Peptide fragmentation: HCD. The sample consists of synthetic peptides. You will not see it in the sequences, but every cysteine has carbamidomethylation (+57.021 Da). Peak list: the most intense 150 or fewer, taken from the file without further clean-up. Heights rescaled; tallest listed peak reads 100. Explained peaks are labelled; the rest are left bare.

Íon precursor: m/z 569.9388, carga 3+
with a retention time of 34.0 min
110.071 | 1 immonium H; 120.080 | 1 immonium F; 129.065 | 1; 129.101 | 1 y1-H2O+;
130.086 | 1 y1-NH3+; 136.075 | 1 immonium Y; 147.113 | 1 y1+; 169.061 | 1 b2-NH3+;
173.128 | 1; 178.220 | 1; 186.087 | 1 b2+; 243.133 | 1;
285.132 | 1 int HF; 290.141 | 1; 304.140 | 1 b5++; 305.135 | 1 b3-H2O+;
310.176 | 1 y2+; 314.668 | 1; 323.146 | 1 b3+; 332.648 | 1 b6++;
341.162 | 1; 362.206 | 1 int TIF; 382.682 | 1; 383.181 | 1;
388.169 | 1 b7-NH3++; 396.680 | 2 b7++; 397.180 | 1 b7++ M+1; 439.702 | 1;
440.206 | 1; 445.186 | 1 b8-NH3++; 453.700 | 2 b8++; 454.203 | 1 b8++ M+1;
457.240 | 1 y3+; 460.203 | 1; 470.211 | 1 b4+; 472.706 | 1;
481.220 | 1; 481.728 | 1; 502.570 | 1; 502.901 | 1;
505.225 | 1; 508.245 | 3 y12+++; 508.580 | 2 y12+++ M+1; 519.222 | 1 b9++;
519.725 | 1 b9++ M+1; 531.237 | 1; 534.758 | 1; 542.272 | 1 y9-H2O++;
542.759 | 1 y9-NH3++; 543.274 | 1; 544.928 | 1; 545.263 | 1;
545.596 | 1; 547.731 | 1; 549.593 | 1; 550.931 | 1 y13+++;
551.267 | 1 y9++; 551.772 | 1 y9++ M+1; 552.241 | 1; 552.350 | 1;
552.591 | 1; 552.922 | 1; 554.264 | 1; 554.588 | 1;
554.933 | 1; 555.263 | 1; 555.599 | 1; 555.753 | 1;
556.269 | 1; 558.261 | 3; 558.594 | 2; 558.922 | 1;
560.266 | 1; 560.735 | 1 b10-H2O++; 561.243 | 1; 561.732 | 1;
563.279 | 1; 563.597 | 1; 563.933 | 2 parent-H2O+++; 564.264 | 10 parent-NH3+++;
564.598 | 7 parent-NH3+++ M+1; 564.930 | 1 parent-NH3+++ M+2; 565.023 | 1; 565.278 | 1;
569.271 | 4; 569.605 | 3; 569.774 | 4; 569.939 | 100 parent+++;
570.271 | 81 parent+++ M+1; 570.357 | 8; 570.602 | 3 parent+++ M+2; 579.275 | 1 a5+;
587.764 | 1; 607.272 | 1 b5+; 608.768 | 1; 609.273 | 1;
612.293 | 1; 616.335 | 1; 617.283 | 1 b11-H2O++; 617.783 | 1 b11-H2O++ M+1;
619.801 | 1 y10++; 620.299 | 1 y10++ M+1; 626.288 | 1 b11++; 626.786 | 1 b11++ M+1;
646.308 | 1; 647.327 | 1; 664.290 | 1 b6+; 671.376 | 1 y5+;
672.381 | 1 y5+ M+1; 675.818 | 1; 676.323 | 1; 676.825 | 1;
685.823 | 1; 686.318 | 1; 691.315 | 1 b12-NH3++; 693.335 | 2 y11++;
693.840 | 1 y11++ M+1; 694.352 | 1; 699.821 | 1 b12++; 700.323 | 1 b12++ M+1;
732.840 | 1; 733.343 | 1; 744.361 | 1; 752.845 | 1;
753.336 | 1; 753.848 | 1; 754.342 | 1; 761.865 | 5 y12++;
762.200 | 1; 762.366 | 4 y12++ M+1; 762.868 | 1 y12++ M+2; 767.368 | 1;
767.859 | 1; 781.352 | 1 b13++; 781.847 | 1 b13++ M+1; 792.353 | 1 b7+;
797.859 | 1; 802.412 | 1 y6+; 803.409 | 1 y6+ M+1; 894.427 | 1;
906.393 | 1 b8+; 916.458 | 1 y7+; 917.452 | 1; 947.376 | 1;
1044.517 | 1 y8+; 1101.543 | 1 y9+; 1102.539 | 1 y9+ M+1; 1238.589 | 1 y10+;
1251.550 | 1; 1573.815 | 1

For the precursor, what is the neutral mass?
The expression (m/z − 1.00728) × 3 evaluates to 1706.795 Da.

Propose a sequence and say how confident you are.
GQHFHGQNMTIFYK 99%